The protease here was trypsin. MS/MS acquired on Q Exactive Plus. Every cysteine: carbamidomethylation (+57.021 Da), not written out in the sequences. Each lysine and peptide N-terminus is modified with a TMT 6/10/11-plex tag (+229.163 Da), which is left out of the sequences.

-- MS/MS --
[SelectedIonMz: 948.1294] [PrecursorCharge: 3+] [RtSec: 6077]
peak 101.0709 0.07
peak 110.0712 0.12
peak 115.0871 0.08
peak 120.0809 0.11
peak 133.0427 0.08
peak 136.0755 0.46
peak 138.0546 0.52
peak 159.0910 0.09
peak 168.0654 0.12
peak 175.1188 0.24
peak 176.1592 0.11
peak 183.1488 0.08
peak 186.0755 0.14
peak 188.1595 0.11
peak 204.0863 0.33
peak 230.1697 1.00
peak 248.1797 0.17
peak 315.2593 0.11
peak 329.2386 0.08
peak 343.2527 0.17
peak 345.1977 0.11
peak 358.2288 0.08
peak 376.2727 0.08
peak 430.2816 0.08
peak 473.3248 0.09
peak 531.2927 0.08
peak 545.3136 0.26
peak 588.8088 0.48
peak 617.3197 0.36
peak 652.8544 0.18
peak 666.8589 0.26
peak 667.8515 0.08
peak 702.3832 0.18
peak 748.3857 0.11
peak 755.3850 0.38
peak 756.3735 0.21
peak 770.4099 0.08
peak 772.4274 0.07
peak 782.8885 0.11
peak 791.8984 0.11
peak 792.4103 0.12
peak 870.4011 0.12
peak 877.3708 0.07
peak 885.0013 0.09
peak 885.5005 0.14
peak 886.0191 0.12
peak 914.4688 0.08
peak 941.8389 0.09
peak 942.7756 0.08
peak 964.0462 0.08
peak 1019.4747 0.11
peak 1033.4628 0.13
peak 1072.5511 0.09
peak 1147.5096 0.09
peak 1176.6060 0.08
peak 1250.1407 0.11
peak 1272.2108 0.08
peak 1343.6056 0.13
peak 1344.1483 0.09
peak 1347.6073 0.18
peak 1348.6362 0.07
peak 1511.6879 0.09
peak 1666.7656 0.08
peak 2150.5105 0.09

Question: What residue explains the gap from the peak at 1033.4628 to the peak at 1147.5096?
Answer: The residue matching the gap of 114.0468 is asparagine (N), residue mass 114.0429.

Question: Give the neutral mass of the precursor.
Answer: 2841.366 Da, which is the difference m/z − 1.00728 multiplied by 3.

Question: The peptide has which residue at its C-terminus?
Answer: Arginine, written R.

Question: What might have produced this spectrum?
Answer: DKTEEDGVYSLNYDGYNVFR (fairly high)

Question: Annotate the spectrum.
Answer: {"imm(F)": 120.08, "imm(Y)": 136.08, "y1": 175.12, "tag ion": 230.17, "b1": 345.20, "b5 2+": 531.29, "b6 2+": 588.81, "b7 2+": 617.32, "b8 2+": 666.86, "b9 2+": 748.39, "y6": 755.39, "b10-H2O 2+": 782.89, "b10 2+": 791.90, "y7": 870.40, "y8": 1033.46, "y9": 1147.51, "b6": 1176.61, "y11": 1347.61, "y14": 1666.77}

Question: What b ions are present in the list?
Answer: b1, b5, b6, b7, b8, b9 and b10.